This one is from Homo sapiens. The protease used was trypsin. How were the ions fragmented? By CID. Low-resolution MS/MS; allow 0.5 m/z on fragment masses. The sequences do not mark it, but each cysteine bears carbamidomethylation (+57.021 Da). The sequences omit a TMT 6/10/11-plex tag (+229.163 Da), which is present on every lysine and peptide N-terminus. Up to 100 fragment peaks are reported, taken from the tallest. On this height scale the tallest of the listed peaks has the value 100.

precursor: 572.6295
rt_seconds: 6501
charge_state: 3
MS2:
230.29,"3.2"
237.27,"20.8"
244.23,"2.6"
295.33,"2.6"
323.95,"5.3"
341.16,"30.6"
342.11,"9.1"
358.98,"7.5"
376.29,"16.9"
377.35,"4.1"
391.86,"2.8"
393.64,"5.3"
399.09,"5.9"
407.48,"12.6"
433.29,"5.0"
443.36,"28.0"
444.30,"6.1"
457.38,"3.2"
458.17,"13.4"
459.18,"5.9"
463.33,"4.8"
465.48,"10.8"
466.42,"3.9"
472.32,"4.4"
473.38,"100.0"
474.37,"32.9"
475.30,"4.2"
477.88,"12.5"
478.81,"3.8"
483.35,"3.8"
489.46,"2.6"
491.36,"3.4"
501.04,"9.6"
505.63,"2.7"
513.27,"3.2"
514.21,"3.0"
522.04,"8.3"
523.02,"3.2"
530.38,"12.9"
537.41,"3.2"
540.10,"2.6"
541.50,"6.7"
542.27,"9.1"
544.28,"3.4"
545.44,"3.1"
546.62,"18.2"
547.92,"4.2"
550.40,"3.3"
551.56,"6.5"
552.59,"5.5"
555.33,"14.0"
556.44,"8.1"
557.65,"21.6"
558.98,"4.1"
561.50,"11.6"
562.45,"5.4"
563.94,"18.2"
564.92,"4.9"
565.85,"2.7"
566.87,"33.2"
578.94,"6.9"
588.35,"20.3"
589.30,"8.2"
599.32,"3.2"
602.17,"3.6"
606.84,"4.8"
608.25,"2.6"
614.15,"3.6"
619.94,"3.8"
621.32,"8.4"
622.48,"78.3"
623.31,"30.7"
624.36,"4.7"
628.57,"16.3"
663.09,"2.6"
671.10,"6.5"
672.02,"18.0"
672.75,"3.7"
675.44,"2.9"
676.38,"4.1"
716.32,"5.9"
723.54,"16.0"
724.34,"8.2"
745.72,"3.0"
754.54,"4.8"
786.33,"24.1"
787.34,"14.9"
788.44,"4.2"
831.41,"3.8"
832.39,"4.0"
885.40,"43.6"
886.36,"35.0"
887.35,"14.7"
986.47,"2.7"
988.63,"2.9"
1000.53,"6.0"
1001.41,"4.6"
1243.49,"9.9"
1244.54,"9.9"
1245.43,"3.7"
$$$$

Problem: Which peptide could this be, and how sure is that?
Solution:
- DFMYVS(fo)QDPK: 90%

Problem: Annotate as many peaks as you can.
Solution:
237.27	y2++
376.29	y1
377.35	y1 isotope
443.36	b5++
473.38	y2
474.37	y2 isotope
501.04	b6++
566.87	prec-H2O+++
588.35	y3
589.30	y3 isotope
622.48	b8++
716.32	y4
786.33	b4
787.34	b4 isotope
831.41	y5
885.40	b5
1000.53	b6
1001.41	b6 isotope
1243.49	b8

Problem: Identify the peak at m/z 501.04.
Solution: It is b6++ at m/z 501.04: the first 6 residues (DFMYVS), charge 2+.

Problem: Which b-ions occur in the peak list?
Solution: b4, b5, b6 and b8.